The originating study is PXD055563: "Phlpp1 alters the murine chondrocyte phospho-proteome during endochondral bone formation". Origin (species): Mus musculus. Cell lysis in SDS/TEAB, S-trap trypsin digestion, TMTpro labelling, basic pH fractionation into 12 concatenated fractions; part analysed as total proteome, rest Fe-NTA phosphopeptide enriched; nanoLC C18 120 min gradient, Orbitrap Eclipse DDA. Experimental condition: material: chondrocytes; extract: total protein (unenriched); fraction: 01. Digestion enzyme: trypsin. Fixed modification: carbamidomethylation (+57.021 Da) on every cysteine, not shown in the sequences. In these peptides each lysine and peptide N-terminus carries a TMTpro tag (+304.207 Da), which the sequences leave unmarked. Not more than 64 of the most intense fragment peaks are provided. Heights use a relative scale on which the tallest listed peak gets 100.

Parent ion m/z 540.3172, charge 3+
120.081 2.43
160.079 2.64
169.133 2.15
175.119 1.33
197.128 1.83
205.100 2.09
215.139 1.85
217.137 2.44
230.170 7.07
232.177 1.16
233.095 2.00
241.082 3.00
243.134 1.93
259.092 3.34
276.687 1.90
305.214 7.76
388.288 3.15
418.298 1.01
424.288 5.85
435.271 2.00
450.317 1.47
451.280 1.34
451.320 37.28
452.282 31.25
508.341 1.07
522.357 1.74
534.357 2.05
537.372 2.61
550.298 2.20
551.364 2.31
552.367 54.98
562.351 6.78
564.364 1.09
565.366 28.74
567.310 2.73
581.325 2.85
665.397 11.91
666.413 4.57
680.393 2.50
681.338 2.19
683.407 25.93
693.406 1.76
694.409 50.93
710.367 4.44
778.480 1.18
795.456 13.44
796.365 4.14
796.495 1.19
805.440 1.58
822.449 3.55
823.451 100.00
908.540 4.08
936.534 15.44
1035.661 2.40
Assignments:
imm(F): 120.081
int MT-CO: 205.100
int LE-CO: 215.139
int MT: 233.095
int EE-H2O: 241.082
int LE: 243.134
int EE: 259.092
y2++: 276.687
intact tag: 305.214
a1: 424.288
y1: 451.320
b1: 452.282
y2-H2O: 534.357
a2: 537.372
y2: 552.367
b2: 565.366
y3-H2O: 665.397
a3: 666.413
y3: 683.407
b3: 694.409
y4-H2O: 778.480
a4: 795.456
y4: 796.495
b4-H2O: 805.440
b4: 823.451
a5: 908.540
b5: 936.534
Top hit: FLEEIMTK
Match confidence: secure, 99%
Modified residues: only the fixed ones; Elemental formula: C62[13C]14H125N11[15N]4O20S; Theoretical neutral mass: 1617.9297 Da; Mass error: +0.0 ppm; Bond coverage: 7 of 7; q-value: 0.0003; Protein match: Inosine-5'-monophosphate dehydrogenase 2 (Impdh2, P24547); Location: 174-181; Species: Mus musculus; Neutral mass: 1617.930 Da